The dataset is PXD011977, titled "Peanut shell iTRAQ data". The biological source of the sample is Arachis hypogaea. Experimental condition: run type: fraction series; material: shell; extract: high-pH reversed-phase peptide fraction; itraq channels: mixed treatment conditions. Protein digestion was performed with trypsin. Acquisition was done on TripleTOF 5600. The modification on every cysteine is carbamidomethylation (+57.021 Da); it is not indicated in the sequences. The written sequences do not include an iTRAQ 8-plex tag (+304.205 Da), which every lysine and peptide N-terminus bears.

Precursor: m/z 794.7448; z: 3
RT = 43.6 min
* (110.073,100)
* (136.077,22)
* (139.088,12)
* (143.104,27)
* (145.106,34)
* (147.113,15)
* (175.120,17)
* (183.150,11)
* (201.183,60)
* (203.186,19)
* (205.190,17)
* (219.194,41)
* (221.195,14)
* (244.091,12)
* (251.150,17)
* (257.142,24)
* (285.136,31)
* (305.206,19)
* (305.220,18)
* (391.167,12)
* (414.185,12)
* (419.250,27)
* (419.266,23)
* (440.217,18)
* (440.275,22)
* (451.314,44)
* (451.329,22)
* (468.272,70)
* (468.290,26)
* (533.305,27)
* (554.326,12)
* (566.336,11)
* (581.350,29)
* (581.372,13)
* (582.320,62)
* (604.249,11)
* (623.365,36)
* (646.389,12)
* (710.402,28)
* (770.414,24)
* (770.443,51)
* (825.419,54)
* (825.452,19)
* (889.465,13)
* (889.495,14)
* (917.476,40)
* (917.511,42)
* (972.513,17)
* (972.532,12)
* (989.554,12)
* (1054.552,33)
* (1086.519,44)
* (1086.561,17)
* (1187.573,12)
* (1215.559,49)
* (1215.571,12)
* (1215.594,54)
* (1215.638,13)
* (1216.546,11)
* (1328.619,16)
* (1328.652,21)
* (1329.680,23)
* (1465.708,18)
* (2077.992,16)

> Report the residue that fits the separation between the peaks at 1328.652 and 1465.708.
The gap is 137.056, which matches histidine (H), residue mass 137.059.

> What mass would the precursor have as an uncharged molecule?
2381.213 Da; that is (m/z − 1.00728) times 3.

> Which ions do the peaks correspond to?
451.314 [y1]; 566.336 [y2]; 623.365 [y3]; 770.443 [y4]; 917.511 [y5]; 1054.552 [y6]; 468.272 [b1]; 581.350 [b2]; 710.402 [b3]; 825.419 [b4]; 972.513 [b5]; 1086.561 [b6]; 1215.594 [b7]; 1328.652 [b8]; 1465.708 [b9]; 770.414 [y10-H2O++]; 440.275 [a1]; 1187.573 [a7]; 244.091 [int(NE)]; 251.150 [int(IH)]; 110.073 [imm H]; 136.077 [imm Y]

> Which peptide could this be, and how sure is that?
YLEDFNEIHFFGDK (very high)

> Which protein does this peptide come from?
Phosphomannomutase (Ahy_B03g066808, A0A445A4X4), residues 260 to 273; the same sequence is also encoded elsewhere (other genes: 3).

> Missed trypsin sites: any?
No, none.

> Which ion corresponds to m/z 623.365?
Ion: y3. m/z: 623.365. Corresponds to the last 3 residues (GDK), charge 1+.

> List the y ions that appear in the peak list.
y1, y2, y3, y4, y5 and y6.